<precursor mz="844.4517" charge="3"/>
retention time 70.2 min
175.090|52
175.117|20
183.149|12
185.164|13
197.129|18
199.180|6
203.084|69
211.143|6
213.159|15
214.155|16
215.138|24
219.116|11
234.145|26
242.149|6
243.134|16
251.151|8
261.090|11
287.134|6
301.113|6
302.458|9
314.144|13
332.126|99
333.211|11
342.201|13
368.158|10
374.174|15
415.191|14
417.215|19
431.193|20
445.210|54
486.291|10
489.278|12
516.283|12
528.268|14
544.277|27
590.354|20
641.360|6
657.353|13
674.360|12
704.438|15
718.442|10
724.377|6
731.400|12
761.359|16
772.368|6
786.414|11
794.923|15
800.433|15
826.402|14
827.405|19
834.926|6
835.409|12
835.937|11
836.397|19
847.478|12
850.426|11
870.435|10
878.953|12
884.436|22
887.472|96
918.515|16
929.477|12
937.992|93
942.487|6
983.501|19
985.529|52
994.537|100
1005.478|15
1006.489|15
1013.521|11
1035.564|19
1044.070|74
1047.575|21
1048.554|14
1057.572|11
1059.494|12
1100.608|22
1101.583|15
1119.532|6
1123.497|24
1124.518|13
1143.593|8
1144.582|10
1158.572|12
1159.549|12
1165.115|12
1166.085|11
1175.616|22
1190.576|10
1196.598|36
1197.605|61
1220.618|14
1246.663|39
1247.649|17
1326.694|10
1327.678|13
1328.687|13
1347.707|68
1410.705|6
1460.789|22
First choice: AMEIVLTGQQITAQEAEKSGLVSK
Estimated confidence: confident, 99%
Alternatives: none found
Elemental formula: C108H187N29O38S
Calculated mass: 2530.3313 Da
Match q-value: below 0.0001
Organism: Nasonia vitripennis
Order not shown by the fragments: A1-M2, G8-Q9, S19-L21, S23-K24
Labelled peaks: a2 = 175.090 | int IV-CO = 185.164 | b2 = 203.084 | int IV = 213.159 | int QI-CO = 214.155 | y4-NH3^2+ = 215.138 | y2 = 234.145 | int QI = 242.149 | int EI = 243.134 | int ME = 261.090 | int TGQ = 287.134 | int GQQ = 314.144 | b3 = 332.126 | y3 = 333.211 | int EIV = 342.201 | int MEI = 374.174 | int TGQQ = 415.191 | a4 = 417.215 | b4 = 445.210 | y5-NH3 = 486.291 | a5 = 516.283 | b5 = 544.277 | y6 = 590.354 | b6 = 657.353 | y13^2+ = 674.360 | y7 = 718.442 | y15-NH3^2+ = 786.414 | y15^2+ = 794.923 | y8 = 847.478 | y17-NH3^2+ = 878.953 | y17^2+ = 887.472 | y9 = 918.515 | y18-NH3^2+ = 929.477 | y18^2+ = 937.992 | y19-H2O^2+ = 985.529 | y19^2+ = 994.537 | b19-NH3^2+ = 1006.489 | y20-NH3^2+ = 1035.564 | y20^2+ = 1044.070 | y10 = 1047.575 | y21^2+ = 1100.608 | y22^2+ = 1165.115 | y11 = 1175.616 | y12 = 1246.663 | y13 = 1347.707 | y14 = 1460.789

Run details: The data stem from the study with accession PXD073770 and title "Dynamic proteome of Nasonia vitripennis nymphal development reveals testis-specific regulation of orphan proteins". Source species: Nasonia vitripennis. Enzyme used for proteolysis: trypsin. MS/MS acquired on Q Exactive HF.